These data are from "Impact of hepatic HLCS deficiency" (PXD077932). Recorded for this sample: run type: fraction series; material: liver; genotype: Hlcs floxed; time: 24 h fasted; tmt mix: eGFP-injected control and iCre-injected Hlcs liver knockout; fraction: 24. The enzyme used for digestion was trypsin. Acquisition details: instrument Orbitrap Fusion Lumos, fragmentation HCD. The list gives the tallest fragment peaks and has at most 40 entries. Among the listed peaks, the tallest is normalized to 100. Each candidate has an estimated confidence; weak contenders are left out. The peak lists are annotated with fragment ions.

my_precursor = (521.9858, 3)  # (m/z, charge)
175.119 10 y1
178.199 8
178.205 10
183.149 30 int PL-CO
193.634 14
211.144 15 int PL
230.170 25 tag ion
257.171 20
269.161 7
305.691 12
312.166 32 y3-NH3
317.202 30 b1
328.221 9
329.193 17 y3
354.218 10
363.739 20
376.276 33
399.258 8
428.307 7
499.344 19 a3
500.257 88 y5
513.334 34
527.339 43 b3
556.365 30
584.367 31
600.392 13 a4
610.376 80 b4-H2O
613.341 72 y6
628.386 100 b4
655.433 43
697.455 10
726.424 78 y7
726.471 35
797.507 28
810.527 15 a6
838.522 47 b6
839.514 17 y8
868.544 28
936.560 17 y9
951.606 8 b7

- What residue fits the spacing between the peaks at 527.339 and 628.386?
  It works out to 101.047, which fits threonine (T) (residue mass 101.048).

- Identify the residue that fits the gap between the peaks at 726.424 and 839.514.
  The peaks are 113.090 apart, matching leucine or isoleucine (L/I) with residue mass 113.084.

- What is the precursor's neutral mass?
  Subtract 1.00728 from the m/z and multiply the result by 3: 1562.936 Da.

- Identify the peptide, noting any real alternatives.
  (tmt)-SPLTPILLGNPGR - 99%
Another precursor seems to contribute: (tmt)-VVAGVAAALAHK(tmt) [z=3] - 376.276 -> y1, 428.307 -> b2, 513.334 -> y2, 556.365 -> b4, 655.433 -> b5, 697.455 -> y4, 726.471 -> b6, 797.507 -> b7, 868.544 -> b8